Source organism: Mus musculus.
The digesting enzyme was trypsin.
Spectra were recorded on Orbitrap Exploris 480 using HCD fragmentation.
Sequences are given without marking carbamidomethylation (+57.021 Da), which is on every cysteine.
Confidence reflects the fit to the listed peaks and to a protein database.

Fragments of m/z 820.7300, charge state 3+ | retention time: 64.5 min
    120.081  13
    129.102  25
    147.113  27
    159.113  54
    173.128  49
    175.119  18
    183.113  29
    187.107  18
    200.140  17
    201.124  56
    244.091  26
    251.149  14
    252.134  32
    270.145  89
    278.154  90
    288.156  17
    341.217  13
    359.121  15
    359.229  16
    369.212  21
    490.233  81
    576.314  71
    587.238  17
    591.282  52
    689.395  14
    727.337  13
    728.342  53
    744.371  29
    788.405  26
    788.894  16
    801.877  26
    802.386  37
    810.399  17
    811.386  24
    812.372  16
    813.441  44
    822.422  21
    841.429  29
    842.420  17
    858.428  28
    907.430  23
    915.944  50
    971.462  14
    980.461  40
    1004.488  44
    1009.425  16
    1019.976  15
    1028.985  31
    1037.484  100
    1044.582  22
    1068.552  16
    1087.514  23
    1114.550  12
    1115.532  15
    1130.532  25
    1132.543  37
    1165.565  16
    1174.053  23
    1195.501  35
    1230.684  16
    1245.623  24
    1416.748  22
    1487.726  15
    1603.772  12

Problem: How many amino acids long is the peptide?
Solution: 21 residues in total.

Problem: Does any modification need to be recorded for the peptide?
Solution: No, there is none to report.

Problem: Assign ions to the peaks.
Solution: y1 (147.113) | y2 (278.154) | y4 (490.233) | y5 (591.282) | y6 (728.342) | y7 (841.429) | y8 (1004.488) | y9 (1132.543) | y10 (1245.623) | y12 (1487.726) | y12(2+) (744.371) | y13(2+) (801.877) | y15(2+) (915.944) | y16(2+) (980.461) | y17(2+) (1037.484) | y19(2+) (1130.532) | y20(2+) (1174.053) | b2 (201.124) | b3 (288.156) | b8 (858.428) | y1-H2O (129.102) | y9-NH3 (1115.532) | y15-NH3(2+) (907.430) | y16-H2O(2+) (971.462) | b2-H2O (183.113) | b3-H2O (270.145) | b4-H2O (369.212) | a2 (173.128) | int(SV-CO) (159.113) | int(SV) (187.107) | int(NE) (244.091) | int(LH) (251.149) | int(NED) (359.121) | y13(2+) M+1 (802.386)

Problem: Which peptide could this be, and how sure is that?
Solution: {"LSSVNEDLDNQLQYLHTPDMK": 0.99}

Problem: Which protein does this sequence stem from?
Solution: Structural maintenance of chromosomes flexible hinge domain-containing protein 1 (Smchd1, Q6P5D8), residues 1920 to 1940.

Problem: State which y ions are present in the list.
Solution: y1, y2, y4, y5, y6, y7, y8, y9, y10, y12, y13, y15, y16, y17, y19 and y20.

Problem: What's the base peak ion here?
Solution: Ion y17(2+) is the peak at m/z 1037.484: the last 17 residues (NEDLDNQLQYLHTPDMK), charge 2+.

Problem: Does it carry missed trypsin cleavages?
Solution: None.